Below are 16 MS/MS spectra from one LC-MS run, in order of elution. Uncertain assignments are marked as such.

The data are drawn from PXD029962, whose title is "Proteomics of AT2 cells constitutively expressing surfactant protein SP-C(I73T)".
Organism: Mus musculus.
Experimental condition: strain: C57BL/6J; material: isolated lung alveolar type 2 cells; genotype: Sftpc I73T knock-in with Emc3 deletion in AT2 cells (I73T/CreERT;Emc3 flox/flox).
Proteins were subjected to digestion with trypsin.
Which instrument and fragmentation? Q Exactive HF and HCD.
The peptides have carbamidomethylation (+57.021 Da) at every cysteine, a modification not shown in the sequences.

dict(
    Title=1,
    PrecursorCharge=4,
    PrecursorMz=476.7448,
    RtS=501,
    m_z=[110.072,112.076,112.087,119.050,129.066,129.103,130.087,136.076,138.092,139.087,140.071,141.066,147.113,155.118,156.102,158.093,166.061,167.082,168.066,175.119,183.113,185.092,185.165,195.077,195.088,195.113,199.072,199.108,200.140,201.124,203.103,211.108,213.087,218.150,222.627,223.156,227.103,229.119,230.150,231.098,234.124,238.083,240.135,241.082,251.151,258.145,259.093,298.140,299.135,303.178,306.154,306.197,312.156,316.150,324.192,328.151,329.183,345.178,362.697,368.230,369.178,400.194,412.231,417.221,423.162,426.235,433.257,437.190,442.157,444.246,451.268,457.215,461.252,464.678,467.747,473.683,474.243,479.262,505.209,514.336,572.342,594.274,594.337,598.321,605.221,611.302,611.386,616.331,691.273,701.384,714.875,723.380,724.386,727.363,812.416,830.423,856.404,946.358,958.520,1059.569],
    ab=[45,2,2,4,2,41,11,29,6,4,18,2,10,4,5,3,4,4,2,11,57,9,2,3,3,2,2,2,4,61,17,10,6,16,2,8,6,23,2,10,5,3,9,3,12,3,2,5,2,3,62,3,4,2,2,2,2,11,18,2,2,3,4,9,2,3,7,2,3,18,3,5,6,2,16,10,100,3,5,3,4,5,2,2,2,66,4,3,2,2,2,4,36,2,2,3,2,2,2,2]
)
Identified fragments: 201.124 a2, 129.103 y1-H2O, 229.119 b2, 444.246 y4, 218.150 y2, 130.087 y1-NH3, 211.108 b2-H2O, 147.113 y1, 312.156 b3-H2O, 723.380 y12²⁺, 200.140 y2-H2O, 572.342 y5, 426.235 y4-H2O, 830.423 y7, 701.384 y6, 1059.569 y9, 812.416 y7-H2O, 329.183 y3-H2O, 222.627 y4²⁺, 958.520 y8, 594.337 y10²⁺
Proposed sequence: EVTEEEKTKEEKPEAK - almost certain
Source protein: Histone deacetylase 1 (Hdac1, O09106)
Order not fixed by the main ion series: E1-V2, T3-E4, P13-E14

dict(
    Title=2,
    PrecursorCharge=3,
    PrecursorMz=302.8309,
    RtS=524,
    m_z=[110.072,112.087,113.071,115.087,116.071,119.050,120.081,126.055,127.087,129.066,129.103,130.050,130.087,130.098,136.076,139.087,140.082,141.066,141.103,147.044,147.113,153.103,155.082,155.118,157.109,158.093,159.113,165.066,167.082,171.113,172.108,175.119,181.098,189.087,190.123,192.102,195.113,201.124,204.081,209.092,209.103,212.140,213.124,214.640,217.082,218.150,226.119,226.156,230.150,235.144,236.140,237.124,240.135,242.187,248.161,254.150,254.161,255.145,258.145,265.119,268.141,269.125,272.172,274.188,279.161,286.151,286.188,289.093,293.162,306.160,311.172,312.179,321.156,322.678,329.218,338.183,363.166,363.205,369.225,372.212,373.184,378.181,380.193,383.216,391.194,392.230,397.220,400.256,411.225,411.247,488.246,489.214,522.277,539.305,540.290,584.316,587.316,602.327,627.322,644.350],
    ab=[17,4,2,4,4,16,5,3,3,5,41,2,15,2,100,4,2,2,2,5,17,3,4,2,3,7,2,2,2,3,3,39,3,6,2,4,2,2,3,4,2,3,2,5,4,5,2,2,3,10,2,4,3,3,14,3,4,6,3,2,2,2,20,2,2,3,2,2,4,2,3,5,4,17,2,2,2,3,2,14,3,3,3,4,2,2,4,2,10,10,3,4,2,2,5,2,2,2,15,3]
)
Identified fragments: 136.076 Y immonium, 175.119 y1, 272.172 y2, 322.678 y5²⁺, 627.322 y5-NH3, 372.212 y6²⁺, 235.144 a2, 411.247 y3-NH3, 158.093 y1-NH3, 255.145 y2-NH3, 189.087 int. SE-CO, 540.290 y4-NH3, 214.640 y3²⁺, 254.161 y2-H2O, 112.087 R-NH3 immonium, 217.082 int. SE, 286.151 int. ER, 373.184 int. SER, 157.109 y1-H2O, 644.350 y5, 363.205 y6-H2O²⁺, 279.161 y4²⁺, 539.305 y4-H2O, 268.141 int. ER-H2O
Proposed sequence: YVSERPR - almost certain
Source protein: Brefeldin A-inhibited guanine nucleotide-exchange protein 2 (Arfgef2, A2A5R2)
Order not fixed by the main ion series: none

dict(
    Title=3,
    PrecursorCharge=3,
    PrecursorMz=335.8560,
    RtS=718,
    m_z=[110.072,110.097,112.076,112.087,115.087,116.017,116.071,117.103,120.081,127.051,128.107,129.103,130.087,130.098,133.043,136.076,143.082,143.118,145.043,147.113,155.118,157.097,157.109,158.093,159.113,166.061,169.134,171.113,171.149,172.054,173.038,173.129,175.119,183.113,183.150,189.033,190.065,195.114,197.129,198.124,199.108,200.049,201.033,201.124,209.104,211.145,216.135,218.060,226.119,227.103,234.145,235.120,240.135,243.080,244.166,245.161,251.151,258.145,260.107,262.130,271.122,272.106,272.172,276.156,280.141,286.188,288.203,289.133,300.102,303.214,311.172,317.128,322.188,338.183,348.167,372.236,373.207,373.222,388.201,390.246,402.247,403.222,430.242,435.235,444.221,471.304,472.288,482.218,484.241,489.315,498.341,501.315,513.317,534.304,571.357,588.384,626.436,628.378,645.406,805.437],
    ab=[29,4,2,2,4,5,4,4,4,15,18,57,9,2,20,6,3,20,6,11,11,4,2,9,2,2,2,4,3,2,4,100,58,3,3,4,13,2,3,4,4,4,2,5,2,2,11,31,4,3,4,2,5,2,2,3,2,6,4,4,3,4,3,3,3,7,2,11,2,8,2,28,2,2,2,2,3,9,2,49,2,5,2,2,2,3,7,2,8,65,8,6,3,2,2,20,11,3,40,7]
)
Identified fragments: 173.129 a2, 489.315 y4, 175.119 y1, 129.103 int. GV-CO, 390.246 y3, 645.406 y6, 218.060 int. CG, 317.128 int. VCG, 588.384 y5, 133.043 C(cam) immonium, 190.065 int. CG-CO, 216.135 int. SK, 373.222 y3-NH3, 158.093 y1-NH3, 303.214 y2, 286.188 y2-NH3, 805.437 y7, 472.288 y4-NH3, 403.222 y7²⁺, 201.124 b2, 157.097 int. GV, 260.107 int. VC, 198.124 int. SK-H2O, 471.304 y4-H2O, 183.113 b2-H2O, 628.378 y6-NH3, 245.161 y4²⁺, 112.087 R-NH3 immonium, 157.109 y1-H2O, 571.357 y5-NH3, 372.236 y3-H2O
Proposed sequence: TVCGVVSKR - almost certain
Source protein: Hexokinase-1 (Hk1, P17710)
Order not fixed by the main ion series: T1-V2

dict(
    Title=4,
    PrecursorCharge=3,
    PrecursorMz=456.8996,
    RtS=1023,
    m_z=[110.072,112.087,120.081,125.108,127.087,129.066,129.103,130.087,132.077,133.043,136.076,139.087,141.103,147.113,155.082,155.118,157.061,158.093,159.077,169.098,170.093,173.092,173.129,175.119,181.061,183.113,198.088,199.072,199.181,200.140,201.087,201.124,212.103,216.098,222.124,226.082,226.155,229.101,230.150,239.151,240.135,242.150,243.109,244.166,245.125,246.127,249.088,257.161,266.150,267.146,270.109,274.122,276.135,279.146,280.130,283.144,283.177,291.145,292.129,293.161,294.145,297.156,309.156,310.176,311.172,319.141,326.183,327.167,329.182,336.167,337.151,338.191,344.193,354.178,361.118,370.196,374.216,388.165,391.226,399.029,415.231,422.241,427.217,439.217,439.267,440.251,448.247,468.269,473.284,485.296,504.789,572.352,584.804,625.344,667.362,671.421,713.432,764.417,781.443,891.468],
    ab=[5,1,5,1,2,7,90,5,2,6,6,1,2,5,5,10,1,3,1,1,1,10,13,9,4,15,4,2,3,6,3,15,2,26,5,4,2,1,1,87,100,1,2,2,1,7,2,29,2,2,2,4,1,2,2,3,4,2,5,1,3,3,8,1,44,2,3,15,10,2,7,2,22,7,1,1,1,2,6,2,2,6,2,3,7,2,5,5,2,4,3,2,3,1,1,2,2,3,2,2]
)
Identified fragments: 173.092 a2, 175.119 y1, 391.226 y7²⁺, 133.043 C(cam) immonium, 468.269 y4-NH3, 448.247 y8²⁺, 485.296 y4, 584.804 y10²⁺, 504.789 y9²⁺, 764.417 y7-NH3, 201.087 b2, 158.093 y1-NH3, 781.443 y7, 361.118 b3, 667.362 y6-NH3, 112.087 R-NH3 immonium
Proposed sequence: AECLNPAQPGRR - highly likely
Source protein: Nidogen-1 (Nid1, P10493)
Order not fixed by the main ion series: A1-E2, P6-Q8, P9-R11

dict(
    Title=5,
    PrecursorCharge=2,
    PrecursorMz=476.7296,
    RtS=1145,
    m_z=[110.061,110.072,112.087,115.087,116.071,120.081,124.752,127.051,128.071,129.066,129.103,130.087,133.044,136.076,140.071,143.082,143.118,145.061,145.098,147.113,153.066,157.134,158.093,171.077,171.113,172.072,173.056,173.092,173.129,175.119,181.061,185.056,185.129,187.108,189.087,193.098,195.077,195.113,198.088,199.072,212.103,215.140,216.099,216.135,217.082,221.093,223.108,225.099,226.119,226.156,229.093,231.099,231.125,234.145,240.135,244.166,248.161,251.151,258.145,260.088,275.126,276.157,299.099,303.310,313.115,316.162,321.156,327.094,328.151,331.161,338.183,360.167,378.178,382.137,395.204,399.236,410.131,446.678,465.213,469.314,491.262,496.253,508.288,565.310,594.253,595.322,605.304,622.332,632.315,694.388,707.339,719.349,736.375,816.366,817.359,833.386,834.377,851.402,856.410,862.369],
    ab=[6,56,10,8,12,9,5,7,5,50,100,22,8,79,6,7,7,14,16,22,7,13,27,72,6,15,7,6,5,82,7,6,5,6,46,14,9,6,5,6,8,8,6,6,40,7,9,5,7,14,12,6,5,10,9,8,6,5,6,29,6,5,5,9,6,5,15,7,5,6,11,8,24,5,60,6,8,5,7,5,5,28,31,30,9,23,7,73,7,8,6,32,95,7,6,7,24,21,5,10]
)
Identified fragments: 736.375 y7, 175.119 y1, 136.076 Y immonium, 622.332 y6, 395.204 y3, 189.087 a2, 217.082 b2, 719.349 y7-NH3, 508.288 y4, 565.310 y5, 158.093 y1-NH3, 378.178 y3-NH3, 834.377 y8-NH3, 851.402 y8, 172.072 int. NG, 321.156 y2-NH3, 193.098 int. GY-CO, 229.093 int. NGG, 338.183 y2, 112.087 R-NH3 immonium, 833.386 y8-H2O, 221.093 int. GY, 605.304 y6-NH3, 143.118 int. GL-CO, 313.115 b3-H2O, 199.072 b2-H2O, 171.113 int. GL, 491.262 y4-NH3
Proposed sequence: TDNGGLGYR - almost certain
Source protein: Low-density lipoprotein receptor-related protein 2 (Lrp2, A2ARV4)
Order not fixed by the main ion series: none

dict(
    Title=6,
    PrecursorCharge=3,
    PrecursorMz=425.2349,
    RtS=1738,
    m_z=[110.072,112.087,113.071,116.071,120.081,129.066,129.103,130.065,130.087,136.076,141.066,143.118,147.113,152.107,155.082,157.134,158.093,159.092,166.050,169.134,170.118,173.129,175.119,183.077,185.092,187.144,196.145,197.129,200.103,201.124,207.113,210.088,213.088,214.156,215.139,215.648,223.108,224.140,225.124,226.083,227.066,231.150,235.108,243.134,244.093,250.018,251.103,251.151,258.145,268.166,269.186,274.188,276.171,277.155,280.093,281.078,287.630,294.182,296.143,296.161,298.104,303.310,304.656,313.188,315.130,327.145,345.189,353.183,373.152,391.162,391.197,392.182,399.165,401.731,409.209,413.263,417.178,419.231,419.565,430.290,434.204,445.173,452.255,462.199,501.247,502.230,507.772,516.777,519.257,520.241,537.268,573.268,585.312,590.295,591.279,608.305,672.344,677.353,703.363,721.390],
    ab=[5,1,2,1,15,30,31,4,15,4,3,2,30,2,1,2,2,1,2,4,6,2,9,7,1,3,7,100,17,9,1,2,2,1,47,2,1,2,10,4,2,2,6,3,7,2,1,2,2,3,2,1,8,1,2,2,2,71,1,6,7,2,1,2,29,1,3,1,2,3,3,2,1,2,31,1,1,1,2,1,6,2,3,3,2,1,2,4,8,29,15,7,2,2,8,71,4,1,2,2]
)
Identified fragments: 225.124 b2-NH3, 175.119 y1, 516.777 y9²⁺, 452.255 y8²⁺, 345.189 y6²⁺, 215.648 y3²⁺, 585.312 y5-NH3, 401.731 y7²⁺, 507.772 y9-H2O²⁺, 158.093 y1-NH3, 224.140 b2-H2O, 214.156 a2, 353.183 b3-H2O, 430.290 y3, 274.188 y2, 112.087 R-NH3 immonium, 413.263 y3-NH3, 419.231 prec-H2O³⁺
Proposed sequence: QLETLSGDRVR - highly likely
Source protein: Keratin, type II cytoskeletal 71 (Krt71, Q9R0H5)
Order not fixed by the main ion series: Q1-L2, S6-D8

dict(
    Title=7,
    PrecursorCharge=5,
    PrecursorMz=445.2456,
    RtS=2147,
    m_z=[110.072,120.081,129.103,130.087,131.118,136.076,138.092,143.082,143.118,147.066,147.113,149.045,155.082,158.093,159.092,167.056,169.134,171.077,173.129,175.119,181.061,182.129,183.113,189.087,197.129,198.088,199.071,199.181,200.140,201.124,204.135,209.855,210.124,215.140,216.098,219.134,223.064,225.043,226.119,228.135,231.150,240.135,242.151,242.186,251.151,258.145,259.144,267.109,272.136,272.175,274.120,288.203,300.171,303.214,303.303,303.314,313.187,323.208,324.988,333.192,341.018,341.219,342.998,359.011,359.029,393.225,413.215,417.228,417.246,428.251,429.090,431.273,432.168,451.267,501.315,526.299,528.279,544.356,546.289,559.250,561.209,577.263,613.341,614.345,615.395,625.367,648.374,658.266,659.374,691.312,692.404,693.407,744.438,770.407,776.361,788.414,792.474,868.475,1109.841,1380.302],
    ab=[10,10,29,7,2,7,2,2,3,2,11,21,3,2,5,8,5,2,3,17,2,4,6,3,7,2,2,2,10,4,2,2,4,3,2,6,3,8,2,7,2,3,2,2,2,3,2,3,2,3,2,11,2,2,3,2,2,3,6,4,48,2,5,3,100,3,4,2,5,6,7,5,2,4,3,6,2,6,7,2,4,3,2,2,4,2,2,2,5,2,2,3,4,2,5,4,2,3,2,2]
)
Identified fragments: 175.119 y1, 200.140 a2, 110.072 H immonium, 228.135 b2, 544.356 y4, 431.273 y3, 210.124 b2-H2O, 744.438 y6, 615.395 y5, 451.267 b4-H2O, 323.208 b3-H2O, 341.219 b3, 158.093 y1-NH3, 692.404 b6-H2O, 303.214 y2
Proposed sequence: QVLQLQASHKESEEALQKR - almost certain
Order not fixed by the main ion series: Q1-V2, Q4-E13

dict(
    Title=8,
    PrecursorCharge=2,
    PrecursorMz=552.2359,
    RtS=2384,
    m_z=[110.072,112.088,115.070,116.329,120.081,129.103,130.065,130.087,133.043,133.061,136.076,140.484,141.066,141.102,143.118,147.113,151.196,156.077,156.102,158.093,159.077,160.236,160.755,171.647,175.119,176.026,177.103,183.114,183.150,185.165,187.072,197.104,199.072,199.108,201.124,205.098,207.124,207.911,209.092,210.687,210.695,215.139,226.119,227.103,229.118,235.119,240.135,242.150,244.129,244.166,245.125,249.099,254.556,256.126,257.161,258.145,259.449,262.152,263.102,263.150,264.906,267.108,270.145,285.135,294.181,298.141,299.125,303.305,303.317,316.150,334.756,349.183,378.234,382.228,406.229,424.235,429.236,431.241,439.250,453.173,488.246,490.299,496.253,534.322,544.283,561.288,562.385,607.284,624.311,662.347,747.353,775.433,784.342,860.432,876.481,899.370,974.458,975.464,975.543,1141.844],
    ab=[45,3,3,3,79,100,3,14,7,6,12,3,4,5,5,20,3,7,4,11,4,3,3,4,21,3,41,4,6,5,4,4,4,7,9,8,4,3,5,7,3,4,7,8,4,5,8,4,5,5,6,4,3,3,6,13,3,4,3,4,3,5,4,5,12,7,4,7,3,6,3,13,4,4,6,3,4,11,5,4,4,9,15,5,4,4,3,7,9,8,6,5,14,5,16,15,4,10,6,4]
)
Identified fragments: 120.081 F immonium, 177.103 a2, 175.119 y1, 899.370 y7, 496.253 y4, 784.342 y6, 349.183 y3, 158.093 y1-NH3, 624.311 y5, 205.098 b2, 133.043 C(cam) immonium, 607.284 y5-NH3, 245.125 y2-NH3, 262.152 y2, 112.088 R-NH3 immonium
Proposed sequence: GFDCQFSSR - almost certain
Source protein: Alpha-mannosidase 2 (Man2a1, P27046)
Order not fixed by the main ion series: G1-F2

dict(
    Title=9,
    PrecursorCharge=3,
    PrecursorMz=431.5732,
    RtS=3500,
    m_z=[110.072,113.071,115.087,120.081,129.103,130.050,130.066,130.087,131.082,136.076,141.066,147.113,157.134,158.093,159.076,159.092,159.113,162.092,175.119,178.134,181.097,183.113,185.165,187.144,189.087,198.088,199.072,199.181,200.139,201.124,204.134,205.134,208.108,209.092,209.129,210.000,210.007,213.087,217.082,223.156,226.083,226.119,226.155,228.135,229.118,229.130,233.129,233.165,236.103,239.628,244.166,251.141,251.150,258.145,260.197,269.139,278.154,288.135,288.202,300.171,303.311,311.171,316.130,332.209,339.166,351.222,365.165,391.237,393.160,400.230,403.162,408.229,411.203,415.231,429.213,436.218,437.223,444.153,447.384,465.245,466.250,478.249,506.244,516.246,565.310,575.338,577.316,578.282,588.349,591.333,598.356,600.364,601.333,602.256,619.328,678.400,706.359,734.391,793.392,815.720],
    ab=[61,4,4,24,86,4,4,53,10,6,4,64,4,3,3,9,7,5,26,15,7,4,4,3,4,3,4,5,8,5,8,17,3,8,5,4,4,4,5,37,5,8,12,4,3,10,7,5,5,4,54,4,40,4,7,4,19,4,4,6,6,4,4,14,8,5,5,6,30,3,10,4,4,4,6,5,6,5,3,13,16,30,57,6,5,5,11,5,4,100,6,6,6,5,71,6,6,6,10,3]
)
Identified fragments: 591.333 b4, 129.103 y1-H2O, 147.113 y1, 244.166 y2, 130.087 y1-NH3, 478.249 b3, 226.155 y2-H2O, 159.092 W immonium, 136.076 Y immonium, 408.229 y8²⁺, 239.628 b3²⁺, 158.093 b2²⁺
Proposed sequence: KWYIQAATSPK - more likely than not

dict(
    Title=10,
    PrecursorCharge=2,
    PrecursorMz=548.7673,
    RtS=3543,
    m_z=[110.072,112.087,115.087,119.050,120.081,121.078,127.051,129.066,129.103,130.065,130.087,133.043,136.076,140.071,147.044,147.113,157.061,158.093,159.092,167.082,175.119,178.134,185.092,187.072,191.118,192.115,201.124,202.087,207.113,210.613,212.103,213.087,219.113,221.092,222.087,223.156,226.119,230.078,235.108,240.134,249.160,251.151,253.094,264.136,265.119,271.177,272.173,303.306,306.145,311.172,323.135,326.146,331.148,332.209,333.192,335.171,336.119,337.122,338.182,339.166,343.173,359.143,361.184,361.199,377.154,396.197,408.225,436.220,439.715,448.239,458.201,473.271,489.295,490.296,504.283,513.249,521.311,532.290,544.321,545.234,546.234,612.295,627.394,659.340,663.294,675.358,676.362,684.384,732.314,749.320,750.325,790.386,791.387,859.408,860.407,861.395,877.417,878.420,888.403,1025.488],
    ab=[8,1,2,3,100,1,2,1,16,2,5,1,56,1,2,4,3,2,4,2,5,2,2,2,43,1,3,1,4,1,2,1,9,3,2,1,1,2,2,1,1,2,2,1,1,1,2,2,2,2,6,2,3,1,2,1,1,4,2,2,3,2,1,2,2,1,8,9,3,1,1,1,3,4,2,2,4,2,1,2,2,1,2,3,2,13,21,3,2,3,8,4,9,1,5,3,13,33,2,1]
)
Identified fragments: 120.081 F immonium, 191.118 a2, 878.420 y7, 219.113 b2, 791.387 y6, 175.119 y1, 860.407 y7-H2O, 207.113 int. FS-CO, 439.715 y7²⁺, 861.395 y7-NH3, 235.108 int. FS, 545.234 b5-NH3, 513.249 y8²⁺, 306.145 b3, 158.093 y1-NH3, 133.043 C(cam) immonium, 448.239 y3, 1025.488 y8, 271.177 y2-NH3, 396.197 y6²⁺, 112.087 R-NH3 immonium
Proposed sequence: AFSQQSCLR - highly likely
Source protein: Zinc finger protein 977 (Zfp977, L7N2E7)
Order not fixed by the main ion series: Q4-S6, C7-L8

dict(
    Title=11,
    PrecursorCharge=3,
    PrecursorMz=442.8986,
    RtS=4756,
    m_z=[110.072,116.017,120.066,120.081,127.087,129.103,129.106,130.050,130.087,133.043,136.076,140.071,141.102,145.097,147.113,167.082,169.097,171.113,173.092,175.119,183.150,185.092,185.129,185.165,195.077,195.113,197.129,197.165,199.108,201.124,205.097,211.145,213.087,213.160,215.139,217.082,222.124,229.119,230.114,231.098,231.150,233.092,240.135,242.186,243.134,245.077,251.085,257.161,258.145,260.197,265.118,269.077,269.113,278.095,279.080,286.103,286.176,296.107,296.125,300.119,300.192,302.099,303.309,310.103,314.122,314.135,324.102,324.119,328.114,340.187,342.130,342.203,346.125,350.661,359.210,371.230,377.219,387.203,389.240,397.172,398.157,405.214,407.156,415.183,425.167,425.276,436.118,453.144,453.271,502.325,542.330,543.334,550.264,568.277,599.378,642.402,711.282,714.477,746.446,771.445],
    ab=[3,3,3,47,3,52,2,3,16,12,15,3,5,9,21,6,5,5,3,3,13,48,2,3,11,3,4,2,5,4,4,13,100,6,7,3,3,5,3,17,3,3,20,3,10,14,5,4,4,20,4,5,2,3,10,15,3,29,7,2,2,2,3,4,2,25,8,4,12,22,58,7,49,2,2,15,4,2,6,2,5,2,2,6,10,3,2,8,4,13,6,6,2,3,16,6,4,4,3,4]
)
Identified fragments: 129.103 y1-H2O, 120.081 F immonium, 296.107 a2, 340.187 int. PLE, 147.113 y1, 260.197 y2, 130.087 y1-NH3, 599.378 y5, 371.230 y3-H2O, 136.076 Y immonium, 502.325 y4, 133.043 a1, 453.144 b3, 324.102 b2, 389.240 y3, 711.282 b5-NH3, 453.271 int. PLEL, 746.446 y6, 242.186 y2-H2O, 568.277 int. YEKF, 387.203 int. EKF-H2O, 300.192 y5²⁺, 405.214 int. EKF
Proposed sequence: CYEKFPLELK - almost certain
Source protein: LIM and senescent cell antigen-like-containing domain protein 1 (Lims1, Q99JW4)
Order not fixed by the main ion series: C1-Y2

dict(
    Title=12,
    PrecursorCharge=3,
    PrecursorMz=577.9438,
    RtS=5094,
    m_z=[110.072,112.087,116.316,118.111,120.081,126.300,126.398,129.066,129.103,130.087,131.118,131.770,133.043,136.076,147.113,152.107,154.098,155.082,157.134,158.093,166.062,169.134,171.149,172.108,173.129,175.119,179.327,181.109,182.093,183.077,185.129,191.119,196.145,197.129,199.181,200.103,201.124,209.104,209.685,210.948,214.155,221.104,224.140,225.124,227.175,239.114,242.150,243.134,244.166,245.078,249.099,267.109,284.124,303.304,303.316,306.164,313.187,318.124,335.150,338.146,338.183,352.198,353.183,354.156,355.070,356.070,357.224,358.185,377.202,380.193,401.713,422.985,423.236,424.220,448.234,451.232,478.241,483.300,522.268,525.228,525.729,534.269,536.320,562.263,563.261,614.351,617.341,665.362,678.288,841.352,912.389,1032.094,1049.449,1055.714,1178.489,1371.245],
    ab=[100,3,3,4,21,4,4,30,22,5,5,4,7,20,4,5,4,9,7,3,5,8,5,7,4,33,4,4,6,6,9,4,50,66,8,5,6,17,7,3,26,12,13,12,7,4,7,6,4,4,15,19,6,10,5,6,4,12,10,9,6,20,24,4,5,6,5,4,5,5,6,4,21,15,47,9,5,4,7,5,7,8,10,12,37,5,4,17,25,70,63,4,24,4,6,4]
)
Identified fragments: 110.072 H immonium, 841.352 y6, 912.389 y7, 448.234 y3, 563.261 y4, 175.119 y1, 214.155 a2, 678.288 y5, 353.183 b3-NH3, 1049.449 y8, 423.236 b4-H2O, 352.198 b3-H2O, 136.076 Y immonium, 267.109 int. EH, 209.104 int. HA, 665.362 b6-H2O, 249.099 int. EH-H2O, 424.220 b4-NH3, 224.140 b2-H2O, 318.124 y2-NH3, 225.124 b2-NH3, 536.320 b5-H2O, 335.150 y2, 451.232 int. ALEH, 338.146 int. EHA, 185.129 int. AL, 157.134 int. AL-CO, 242.150 b2, 133.043 C(cam) immonium, 172.108 int. QA-CO, 525.729 y8²⁺ M+1, 401.713 b7-H2O²⁺, 243.134 int. LE, 1178.489 y9, 525.228 y8²⁺, 380.193 int. LEH, 200.103 int. QA, 181.109 int. HA-CO, 239.114 int. EH-CO, 313.187 int. IQA, 112.087 R-NH3 immonium, 158.093 y1-NH3
Proposed sequence: QIQALEHAYDDLCR - almost certain
Source protein: Ubiquitin-like modifier-activating enzyme ATG7 (Atg7, Q9D906)
Order not fixed by the main ion series: Q1-I2, Q3-L5

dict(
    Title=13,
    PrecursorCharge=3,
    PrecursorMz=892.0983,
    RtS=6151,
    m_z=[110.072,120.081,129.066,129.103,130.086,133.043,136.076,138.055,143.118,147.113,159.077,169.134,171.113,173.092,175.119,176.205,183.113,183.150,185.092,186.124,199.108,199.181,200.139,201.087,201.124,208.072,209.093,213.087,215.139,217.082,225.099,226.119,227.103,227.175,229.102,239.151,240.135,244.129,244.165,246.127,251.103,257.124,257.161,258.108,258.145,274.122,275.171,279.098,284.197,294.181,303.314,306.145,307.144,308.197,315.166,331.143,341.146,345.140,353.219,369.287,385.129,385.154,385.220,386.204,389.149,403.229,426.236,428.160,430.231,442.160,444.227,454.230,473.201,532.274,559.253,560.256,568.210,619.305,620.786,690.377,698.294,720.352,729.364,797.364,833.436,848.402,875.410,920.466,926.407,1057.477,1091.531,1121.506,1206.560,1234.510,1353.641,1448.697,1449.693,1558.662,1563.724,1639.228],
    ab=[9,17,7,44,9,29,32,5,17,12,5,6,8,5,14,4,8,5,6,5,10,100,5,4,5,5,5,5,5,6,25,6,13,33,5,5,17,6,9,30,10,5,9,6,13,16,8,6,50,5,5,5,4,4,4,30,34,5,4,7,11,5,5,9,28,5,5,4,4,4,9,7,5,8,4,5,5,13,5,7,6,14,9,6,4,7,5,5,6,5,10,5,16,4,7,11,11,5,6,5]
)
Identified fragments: 199.181 a2, 284.197 b3, 129.103 y1-H2O, 227.175 b2, 136.076 Y immonium, 331.143 int. GLC, 133.043 C(cam) immonium, 389.149 int. CID, 1206.560 y11, 720.352 y6, 619.305 y5, 258.145 y2-NH3, 147.113 y1, 1449.693 y14 M+1, 1448.697 y14, 1091.531 y10, 444.227 int. IGLC, 386.204 y3-NH3, 257.161 y2-H2O, 130.086 y1-NH3, 275.171 y2, 532.274 y4, 1563.724 y15, 473.201 int. SEQQ, 403.229 y3, 345.140 int. SEQ, 920.466 y8, 385.220 y3-H2O, 315.166 int. NSL, 442.160 int. DYY, 833.436 y7
Proposed sequence: LIGLCIDYYDGGKDGNSLTSEQQK - almost certain
Source protein: Lysophospholipid acyltransferase 5 (Lpcat3, Q91V01)
Order not fixed by the main ion series: L4-Y9, G11-K13, G15-N16

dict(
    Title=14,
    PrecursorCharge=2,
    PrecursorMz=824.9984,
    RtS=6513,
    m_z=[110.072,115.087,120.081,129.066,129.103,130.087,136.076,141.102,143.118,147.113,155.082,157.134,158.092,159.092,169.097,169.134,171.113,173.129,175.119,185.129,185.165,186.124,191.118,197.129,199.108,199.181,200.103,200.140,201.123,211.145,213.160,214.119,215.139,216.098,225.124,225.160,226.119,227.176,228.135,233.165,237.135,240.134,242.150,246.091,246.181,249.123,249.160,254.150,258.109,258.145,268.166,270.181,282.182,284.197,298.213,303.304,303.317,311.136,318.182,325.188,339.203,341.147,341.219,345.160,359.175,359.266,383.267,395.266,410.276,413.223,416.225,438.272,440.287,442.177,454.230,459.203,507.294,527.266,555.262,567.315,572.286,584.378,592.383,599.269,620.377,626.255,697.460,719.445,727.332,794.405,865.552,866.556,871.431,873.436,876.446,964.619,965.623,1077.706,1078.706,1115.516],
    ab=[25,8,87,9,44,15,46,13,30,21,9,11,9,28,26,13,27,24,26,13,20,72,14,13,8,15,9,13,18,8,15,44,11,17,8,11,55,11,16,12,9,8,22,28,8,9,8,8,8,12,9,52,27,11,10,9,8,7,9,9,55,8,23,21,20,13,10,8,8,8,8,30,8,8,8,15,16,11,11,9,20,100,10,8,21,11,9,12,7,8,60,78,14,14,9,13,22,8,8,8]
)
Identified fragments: 584.378 y5, 186.124 a2, 865.552 y8, 339.203 int. LPQ, 129.103 y1-H2O, 214.119 b2, 438.272 int. PQIV, 282.182 int. PAL, 341.219 int. NLL, 620.377 int. PALPQI, 147.113 y1, 345.160 b3, 572.286 b5, 359.175 int. MNL, 507.294 int. PALPQ, 130.087 y1-NH3, 459.203 b4, 964.619 y9, 359.266 y3, 555.262 b5-NH3, 697.460 y6, 268.166 int. VPA, 1078.706 y10 M+1, 246.181 y2, 442.177 b4-NH3, 1077.706 y10, 440.287 int. NLLV
Proposed sequence: NVMNLLVPALPQIVK - almost certain
Source protein: BPI fold-containing family B member 1 (Bpifb1, Q61114)
Order not fixed by the main ion series: N1-V2, P8-A9, P11-Q12

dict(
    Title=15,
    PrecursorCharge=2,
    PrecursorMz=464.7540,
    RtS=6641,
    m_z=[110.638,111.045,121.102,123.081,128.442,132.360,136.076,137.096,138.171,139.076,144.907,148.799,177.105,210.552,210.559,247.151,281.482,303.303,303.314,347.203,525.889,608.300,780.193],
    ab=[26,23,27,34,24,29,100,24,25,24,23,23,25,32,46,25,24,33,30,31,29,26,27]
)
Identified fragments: 347.203 y3
Proposed sequence: RSPSPGATR - about even

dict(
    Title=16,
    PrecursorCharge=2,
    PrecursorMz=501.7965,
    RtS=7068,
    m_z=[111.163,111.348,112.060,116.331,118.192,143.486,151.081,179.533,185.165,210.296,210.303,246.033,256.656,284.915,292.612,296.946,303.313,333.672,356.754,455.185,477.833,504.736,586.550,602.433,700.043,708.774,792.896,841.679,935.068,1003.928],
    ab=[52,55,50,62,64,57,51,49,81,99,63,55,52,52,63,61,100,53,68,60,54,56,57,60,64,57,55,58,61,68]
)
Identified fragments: 602.433 y5
Proposed sequence: SESPITLKK - about even